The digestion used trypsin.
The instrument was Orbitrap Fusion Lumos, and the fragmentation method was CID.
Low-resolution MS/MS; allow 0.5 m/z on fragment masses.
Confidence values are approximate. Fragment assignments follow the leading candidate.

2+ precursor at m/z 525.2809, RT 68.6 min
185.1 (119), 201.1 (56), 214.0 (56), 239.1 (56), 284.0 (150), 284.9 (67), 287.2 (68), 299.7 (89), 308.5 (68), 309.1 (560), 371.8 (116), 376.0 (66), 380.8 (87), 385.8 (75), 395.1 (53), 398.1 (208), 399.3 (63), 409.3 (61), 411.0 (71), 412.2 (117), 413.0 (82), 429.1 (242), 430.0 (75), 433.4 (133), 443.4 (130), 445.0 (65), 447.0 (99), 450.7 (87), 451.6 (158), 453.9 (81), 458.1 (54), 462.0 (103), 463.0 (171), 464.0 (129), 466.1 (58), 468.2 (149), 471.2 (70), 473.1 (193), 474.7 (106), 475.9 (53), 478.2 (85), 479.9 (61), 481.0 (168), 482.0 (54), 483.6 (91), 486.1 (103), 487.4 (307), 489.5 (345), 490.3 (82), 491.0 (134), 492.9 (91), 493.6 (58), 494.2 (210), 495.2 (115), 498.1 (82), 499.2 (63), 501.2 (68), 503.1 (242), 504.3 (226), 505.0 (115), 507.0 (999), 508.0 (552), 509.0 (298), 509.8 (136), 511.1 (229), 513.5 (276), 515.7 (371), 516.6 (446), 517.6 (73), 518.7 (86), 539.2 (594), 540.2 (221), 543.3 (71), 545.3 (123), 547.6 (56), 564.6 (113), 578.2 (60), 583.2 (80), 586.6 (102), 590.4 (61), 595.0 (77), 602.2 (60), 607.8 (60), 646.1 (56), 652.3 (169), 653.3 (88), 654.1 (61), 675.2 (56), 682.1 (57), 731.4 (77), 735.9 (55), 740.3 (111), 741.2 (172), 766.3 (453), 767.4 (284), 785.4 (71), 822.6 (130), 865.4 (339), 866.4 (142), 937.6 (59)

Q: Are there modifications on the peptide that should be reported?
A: Yes, it carries carbamidomethylation on C6.

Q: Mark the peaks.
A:
ion	m/z
b2+	185.1
b3+	284.0
b4+	398.1
y7++	433.4
b5-NH3+	494.2
precursor-H2O++	516.6
y4+	539.2
y4+ iso1	540.2
y5+	652.3
y6+	766.3
y6+ iso1	767.4
y7+	865.4
y7+ iso1	866.4

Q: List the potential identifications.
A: IAVNIC[Carbamidomethyl]FGR, probability 95%

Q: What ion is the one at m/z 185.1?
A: Assignment for m/z 185.1: b2+, i.e. the first 2 residues (IA), charge 1+.